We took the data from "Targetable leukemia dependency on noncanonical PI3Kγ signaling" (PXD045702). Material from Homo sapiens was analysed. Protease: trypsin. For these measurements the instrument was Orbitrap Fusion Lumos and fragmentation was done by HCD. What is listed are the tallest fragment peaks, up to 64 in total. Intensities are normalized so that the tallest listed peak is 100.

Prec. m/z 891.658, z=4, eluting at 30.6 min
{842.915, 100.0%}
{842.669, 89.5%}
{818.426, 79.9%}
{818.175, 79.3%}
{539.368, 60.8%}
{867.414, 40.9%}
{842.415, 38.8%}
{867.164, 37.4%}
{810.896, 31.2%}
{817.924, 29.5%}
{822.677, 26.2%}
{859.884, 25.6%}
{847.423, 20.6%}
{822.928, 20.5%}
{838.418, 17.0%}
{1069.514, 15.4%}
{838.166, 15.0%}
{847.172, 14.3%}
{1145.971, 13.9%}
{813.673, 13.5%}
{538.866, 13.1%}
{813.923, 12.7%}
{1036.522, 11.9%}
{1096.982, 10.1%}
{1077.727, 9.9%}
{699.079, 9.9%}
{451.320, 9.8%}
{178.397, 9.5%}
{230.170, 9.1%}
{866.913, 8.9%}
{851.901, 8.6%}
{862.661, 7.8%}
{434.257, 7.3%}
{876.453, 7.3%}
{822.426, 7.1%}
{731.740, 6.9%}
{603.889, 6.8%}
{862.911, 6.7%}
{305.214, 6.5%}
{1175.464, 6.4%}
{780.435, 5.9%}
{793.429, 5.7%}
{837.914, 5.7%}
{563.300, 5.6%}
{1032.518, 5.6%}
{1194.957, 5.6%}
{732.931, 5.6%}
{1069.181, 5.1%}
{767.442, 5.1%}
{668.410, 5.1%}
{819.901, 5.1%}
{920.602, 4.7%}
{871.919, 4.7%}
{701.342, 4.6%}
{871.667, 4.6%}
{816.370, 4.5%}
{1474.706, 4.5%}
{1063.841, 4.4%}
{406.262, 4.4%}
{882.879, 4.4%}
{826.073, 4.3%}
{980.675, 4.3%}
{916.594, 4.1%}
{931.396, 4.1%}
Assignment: [TMTpro]-EES[Phospho]S[Phospho]DDEDK[TMTpro]ES[Phospho]EEEPPK[TMTpro]K[TMTpro] (prob. 90%)
Chemical formula: C116[13C]28H234N25[15N]8O63P3
Share of listed intensity explained: 21%
Backbone bonds with an ion: 9 of 17
Taxon: Homo sapiens
Observed mass: 3562.603 Da
Matched peaks:
451.320,y(1)
980.675,y(3)
1077.727,y(4)
539.368,y(4)++
603.889,y(5)++
668.410,y(6)++
732.931,y(7)++
731.740,y(10)+++
434.257,b(1)
563.300,b(2)
767.442,y(8)-H3PO4++
1194.957,b(14)-H3PO4++
406.262,a(1)
867.164,prec-H3PO4++++
305.214,intact tag
867.414,prec-H3PO4++++ iso1